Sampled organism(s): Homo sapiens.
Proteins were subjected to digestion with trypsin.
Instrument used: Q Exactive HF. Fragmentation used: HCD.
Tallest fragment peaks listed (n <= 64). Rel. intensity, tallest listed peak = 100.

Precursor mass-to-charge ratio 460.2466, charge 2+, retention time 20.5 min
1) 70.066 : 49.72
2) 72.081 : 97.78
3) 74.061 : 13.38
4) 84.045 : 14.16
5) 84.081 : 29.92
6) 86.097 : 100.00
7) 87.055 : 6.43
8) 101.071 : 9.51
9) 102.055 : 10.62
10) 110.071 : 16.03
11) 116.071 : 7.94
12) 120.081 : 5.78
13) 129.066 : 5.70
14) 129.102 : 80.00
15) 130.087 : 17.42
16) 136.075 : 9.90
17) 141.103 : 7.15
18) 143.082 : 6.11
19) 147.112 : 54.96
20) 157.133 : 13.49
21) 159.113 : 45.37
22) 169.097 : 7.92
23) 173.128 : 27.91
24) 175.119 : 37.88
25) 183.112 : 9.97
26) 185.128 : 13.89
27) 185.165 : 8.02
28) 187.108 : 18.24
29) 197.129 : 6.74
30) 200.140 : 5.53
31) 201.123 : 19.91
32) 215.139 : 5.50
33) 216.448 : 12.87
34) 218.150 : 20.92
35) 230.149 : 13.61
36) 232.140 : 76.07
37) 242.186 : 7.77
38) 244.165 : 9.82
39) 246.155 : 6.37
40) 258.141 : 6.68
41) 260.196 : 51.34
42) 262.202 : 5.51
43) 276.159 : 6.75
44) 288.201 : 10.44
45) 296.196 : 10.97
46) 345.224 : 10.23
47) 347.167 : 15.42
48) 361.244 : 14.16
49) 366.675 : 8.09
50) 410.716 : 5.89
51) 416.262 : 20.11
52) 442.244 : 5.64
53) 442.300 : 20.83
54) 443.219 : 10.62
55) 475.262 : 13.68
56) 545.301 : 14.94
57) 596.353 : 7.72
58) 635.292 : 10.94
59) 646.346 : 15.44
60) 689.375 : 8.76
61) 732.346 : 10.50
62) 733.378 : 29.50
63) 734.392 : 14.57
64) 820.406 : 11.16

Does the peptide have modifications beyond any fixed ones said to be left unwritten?
Modifications to report: none.

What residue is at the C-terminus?
Arginine, written R.

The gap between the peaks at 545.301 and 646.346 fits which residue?
Here the gap is 101.045, a match for threonine (T) with its residue mass of 101.048.

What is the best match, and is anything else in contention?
{"VSSTEAVAR": "99%"}

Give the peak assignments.
V immonium (72.081) | T immonium (74.061) | E-H2O immonium (84.045) | E immonium (102.055) | a2 (159.113) | b2-H2O (169.097) | y1 (175.119) | b2 (187.108) | y2 (246.155) | y3 (345.224) | y8 2+ (410.716) | y4 (416.262) | y5 (545.301) | y6 (646.346) | y7 (733.378) | y8 (820.406)

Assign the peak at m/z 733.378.
Peak m/z 733.378 -> y7: the last 7 residues (STEAVAR), charge 1+.

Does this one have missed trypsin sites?
It has none.

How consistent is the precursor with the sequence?
Against the calculated m/z of 460.2458, the error is +1.7 ppm.

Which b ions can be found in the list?
b2.